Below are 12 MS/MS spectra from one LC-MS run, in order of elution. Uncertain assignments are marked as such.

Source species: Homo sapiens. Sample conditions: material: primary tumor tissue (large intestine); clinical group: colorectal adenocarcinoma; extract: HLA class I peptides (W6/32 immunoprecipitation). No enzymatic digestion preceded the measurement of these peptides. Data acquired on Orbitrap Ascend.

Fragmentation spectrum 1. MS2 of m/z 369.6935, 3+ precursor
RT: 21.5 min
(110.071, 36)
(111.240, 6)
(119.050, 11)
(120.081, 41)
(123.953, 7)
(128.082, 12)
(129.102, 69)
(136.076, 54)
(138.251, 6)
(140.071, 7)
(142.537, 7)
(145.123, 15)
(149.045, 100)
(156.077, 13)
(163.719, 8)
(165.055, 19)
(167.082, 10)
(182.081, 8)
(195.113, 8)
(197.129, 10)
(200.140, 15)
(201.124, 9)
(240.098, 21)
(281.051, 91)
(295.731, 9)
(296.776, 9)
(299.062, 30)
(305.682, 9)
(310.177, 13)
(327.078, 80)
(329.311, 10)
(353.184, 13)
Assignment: no confident match

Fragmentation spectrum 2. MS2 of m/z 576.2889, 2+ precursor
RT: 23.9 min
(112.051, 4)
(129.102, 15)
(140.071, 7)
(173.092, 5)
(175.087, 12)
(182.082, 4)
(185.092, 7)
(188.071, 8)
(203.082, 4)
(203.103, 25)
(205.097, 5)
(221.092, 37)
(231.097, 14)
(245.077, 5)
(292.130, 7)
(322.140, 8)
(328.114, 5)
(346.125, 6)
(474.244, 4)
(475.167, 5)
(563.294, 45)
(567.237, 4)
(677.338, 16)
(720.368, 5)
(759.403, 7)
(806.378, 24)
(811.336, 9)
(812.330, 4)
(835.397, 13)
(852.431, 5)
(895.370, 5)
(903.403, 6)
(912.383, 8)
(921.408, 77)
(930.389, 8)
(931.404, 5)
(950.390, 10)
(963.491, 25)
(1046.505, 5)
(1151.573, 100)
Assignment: STKDAQKTSW (very likely, 90%)
Matched intensity: 29%
Backbone bonds with an ion: 6 of 9
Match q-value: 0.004
Organism: Homo sapiens
Explained peaks:
* 205.097 = y1
* 292.130 = y2
* 474.244 = b9 2+
* 720.368 = y6
* 759.403 = b7
* 835.397 = y7
* 963.491 = y8
* 1151.573 = prec

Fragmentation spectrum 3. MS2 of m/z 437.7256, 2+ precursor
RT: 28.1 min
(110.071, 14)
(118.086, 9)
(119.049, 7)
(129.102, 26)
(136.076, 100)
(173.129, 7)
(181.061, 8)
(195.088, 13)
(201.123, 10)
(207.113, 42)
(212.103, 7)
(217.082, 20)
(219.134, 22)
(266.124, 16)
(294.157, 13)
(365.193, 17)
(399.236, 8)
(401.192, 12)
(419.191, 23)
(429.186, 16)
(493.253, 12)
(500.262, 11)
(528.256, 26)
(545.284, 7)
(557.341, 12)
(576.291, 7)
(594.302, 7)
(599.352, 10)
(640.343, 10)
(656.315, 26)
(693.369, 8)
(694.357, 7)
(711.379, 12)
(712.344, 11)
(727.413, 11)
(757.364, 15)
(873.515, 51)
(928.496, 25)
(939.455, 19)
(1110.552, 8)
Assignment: YAGHVQTV (near certain, 98%)
Matched intensity: 58%
Backbone bonds with an ion: 6 of 7
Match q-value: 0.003
Organism: Homo sapiens
Explained peaks:
* 110.071 = imm(H)
* 118.086 = y1
* 136.076 = imm(Y)
* 195.088 = internal GH
* 201.123 = y2-H2O
* 207.113 = a2
* 219.134 = y2
* 266.124 = internal AGH
* 294.157 = internal GHV
* 365.193 = internal HVQ
* 401.192 = a4
* 429.186 = b4
* 500.262 = a5
* 528.256 = b5
* 640.343 = y6
* 656.315 = b6
* 693.369 = y7-H2O
* 694.357 = y7-NH3
* 711.379 = y7
* 757.364 = b7

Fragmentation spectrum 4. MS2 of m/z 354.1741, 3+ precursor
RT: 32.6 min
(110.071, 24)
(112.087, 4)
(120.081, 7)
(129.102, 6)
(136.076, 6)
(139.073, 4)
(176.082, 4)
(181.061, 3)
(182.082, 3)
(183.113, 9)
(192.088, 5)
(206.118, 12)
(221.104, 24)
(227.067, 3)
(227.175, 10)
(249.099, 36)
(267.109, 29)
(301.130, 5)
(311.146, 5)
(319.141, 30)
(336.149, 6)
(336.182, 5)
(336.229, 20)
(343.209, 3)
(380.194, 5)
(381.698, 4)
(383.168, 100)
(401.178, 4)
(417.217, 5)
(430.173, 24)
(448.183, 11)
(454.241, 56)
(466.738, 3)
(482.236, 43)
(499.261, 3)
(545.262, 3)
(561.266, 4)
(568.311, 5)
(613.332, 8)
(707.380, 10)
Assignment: EDRVIEHY (near certain, 98%)
Matched intensity: 62%
Backbone bonds with an ion: 5 of 7
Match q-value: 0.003
Explained peaks:
* 110.071 = imm(H)
* 112.087 = imm(R-NH3)
* 136.076 = imm(Y)
* 182.082 = y1
* 192.088 = b3-H2O 2+
* 227.067 = b2-H2O
* 249.099 = internal EH-H2O
* 267.109 = internal EH
* 301.130 = y2-H2O
* 319.141 = y2
* 380.194 = internal IEH
* 383.168 = b3-H2O
* 401.178 = b3
* 430.173 = y3-H2O
* 448.183 = y3
* 482.236 = b4-H2O
* 561.266 = y4
* 613.332 = b5

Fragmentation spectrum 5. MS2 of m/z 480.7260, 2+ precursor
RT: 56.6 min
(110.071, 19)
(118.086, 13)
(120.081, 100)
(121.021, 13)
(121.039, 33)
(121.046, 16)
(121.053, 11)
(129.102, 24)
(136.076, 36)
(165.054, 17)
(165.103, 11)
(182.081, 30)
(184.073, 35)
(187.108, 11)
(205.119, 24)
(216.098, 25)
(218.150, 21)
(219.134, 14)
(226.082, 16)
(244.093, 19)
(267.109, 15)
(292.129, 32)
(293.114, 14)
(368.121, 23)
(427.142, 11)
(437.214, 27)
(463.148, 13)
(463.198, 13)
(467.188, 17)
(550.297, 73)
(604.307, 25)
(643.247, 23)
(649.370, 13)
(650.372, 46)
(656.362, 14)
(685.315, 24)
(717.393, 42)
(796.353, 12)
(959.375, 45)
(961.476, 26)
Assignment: FQDDHVSL (toss-up, 50%)
Explained peaks:
* 110.071 = imm(H)
* 120.081 = imm(F)
* 219.134 = y2
* 643.247 = b5
* 685.315 = y6
* 796.353 = y7-NH3

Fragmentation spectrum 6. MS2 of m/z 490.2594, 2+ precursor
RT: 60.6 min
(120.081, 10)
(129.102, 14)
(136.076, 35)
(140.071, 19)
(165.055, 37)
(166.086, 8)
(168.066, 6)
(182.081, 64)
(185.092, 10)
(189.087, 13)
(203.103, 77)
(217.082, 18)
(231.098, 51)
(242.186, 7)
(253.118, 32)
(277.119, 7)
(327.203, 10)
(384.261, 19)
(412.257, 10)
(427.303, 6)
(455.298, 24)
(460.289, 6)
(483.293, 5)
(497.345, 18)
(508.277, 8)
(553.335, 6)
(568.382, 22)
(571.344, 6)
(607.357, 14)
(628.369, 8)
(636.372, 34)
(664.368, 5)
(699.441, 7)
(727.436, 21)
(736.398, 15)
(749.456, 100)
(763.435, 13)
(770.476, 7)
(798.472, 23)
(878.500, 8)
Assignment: SEVKIQEF (likely, 65%)
Explained peaks:
* 120.081 = imm(F)
* 166.086 = y1
* 189.087 = a2
* 217.082 = b2
* 277.119 = y2-H2O
* 664.368 = y5
* 763.435 = y6
Likely co-fragmented peptide: TEIKVGVAY (2+), giving y1 182.081, b2 231.098, y2 253.118, y5 508.277, b5 571.344, b6 628.369, y6 636.372, b7 727.436, y7 749.456, b8 798.472, y8 878.500

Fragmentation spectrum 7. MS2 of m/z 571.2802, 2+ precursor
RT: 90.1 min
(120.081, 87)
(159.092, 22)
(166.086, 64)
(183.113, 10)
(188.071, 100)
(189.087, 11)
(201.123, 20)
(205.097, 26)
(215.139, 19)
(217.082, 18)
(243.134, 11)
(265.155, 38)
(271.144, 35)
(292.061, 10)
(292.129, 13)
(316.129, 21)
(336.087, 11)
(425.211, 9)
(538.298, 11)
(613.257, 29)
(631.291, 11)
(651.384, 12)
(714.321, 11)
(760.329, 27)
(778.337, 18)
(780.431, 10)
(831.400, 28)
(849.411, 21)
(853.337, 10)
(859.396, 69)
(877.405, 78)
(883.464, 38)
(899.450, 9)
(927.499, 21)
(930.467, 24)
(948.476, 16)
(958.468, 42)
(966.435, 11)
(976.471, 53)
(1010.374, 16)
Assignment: EETDRFVVF (very likely, 90%)
Matched intensity: 56%
Backbone bonds with an ion: 4 of 8
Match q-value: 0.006
Organism: Homo sapiens
Explained peaks:
* 120.081 = imm(F)
* 166.086 = y1
* 189.087 = internal TD-CO
* 217.082 = internal TD
* 265.155 = y2
* 613.257 = b5-H2O
* 760.329 = b6-H2O
* 778.337 = b6
* 849.411 = a7
* 859.396 = b7-H2O
* 877.405 = b7
* 883.464 = y7
* 948.476 = a8
* 958.468 = b8-H2O
* 976.471 = b8

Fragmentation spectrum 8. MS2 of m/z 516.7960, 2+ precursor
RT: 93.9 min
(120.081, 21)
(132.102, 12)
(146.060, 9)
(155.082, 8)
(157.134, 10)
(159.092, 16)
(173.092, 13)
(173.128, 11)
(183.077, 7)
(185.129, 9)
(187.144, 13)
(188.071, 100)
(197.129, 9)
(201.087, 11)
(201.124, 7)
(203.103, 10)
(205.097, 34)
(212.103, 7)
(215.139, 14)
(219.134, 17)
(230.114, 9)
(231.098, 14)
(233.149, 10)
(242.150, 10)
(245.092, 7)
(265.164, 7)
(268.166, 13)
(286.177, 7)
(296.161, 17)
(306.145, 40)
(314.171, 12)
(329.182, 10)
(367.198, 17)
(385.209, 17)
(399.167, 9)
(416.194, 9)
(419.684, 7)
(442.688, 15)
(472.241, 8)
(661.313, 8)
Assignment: unknown

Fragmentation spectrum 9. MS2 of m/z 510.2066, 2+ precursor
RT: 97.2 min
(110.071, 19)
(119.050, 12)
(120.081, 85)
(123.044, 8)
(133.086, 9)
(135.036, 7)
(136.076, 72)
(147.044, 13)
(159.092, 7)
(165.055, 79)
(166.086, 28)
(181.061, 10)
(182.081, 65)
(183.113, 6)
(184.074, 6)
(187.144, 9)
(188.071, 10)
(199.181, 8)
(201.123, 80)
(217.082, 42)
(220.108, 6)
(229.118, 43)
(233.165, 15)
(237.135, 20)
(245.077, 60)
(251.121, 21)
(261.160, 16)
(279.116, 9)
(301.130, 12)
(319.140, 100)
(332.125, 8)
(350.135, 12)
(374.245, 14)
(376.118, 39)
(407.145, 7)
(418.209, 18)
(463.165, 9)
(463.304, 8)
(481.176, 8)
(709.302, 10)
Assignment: no peptide assigned

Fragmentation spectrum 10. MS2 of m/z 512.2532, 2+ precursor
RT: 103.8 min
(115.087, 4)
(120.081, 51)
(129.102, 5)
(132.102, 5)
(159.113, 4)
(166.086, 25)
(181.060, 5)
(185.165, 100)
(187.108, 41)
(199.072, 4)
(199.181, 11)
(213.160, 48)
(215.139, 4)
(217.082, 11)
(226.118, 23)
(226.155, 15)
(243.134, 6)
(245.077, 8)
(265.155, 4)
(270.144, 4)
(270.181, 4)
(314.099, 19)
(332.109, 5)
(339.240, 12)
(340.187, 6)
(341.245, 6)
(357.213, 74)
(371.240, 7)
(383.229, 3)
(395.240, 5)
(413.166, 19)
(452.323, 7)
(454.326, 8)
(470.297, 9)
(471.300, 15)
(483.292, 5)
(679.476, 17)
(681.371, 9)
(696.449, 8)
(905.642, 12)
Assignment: unidentified

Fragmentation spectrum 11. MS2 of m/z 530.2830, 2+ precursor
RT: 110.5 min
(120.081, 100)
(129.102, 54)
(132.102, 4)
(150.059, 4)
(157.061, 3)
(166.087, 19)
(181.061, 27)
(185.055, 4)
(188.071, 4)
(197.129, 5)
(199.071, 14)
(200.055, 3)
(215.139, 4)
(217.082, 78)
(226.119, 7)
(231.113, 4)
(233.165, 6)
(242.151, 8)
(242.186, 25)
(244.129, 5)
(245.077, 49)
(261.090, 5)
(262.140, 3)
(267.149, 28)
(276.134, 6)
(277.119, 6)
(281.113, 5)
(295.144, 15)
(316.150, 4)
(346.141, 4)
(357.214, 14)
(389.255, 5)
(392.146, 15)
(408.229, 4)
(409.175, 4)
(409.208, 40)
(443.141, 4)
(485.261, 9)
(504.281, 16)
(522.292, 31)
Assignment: unknown

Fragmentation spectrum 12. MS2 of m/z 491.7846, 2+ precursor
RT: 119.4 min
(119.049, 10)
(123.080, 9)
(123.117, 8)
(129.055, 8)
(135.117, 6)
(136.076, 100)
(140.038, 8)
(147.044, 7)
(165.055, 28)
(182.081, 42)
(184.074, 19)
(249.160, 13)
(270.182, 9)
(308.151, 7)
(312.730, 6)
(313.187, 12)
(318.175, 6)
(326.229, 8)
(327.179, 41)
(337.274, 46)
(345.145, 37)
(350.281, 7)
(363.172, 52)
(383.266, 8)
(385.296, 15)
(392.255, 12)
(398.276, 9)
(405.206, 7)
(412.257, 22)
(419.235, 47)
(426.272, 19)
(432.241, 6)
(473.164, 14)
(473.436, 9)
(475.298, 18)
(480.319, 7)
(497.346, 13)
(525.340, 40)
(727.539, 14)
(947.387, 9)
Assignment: AAIGLVIYY (likely, 75%) or AQLLVLYY (long shot, 20%)
More than one sequence is compatible with the scan.
Explained peaks under the best match:
* 136.076 = imm(Y)
* 182.081 = y1
* 270.182 = internal GLV
* 313.187 = b4
* 345.145 = y2
* 383.266 = internal IGLV
* 398.276 = a5
* 426.272 = b5
* 497.346 = a6
* 525.340 = b6